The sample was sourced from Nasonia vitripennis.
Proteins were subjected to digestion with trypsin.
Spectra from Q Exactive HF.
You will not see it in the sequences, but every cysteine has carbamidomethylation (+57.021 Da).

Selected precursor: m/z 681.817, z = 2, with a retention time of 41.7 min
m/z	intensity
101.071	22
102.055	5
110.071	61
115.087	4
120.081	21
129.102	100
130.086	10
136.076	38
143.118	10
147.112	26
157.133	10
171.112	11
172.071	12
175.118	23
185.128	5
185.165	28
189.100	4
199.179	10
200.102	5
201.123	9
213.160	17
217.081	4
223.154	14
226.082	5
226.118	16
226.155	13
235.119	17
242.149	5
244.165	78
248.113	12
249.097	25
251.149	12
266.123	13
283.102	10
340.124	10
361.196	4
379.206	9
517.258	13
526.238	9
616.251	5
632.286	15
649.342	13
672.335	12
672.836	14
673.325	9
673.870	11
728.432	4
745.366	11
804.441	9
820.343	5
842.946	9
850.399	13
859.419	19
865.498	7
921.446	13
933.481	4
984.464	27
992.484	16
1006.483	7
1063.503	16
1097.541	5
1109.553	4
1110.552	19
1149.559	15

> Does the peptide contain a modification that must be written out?
None.

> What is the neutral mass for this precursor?
Neutral mass = 2 × (m/z − 1.00728) = 1361.619 Da.

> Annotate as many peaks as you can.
{"101.071": "immonium Q", "120.081": "immonium F", "129.102": "y1-H2O", "130.086": "y1-NH3", "147.112": "y1", "172.071": "b2", "226.155": "y2-H2O", "244.165": "y2", "283.102": "b3-NH3", "340.124": "b4-NH3", "517.258": "y5", "632.286": "y6", "745.366": "y7", "859.419": "y8", "1006.483": "y9", "1063.503": "y10"}

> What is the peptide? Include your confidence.
GNQGFNLDSADPK
Posterior probability: 99%
Next best: none close

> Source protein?
YLP motif-containing protein 1 (A0A7M7IRU7), residues 1317 to 1329 (not unique: other genes encoding it, 1).

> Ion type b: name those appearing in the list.
b2.

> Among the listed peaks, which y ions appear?
y1, y2, y5, y6, y7, y8, y9 and y10.

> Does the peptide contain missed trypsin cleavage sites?
None.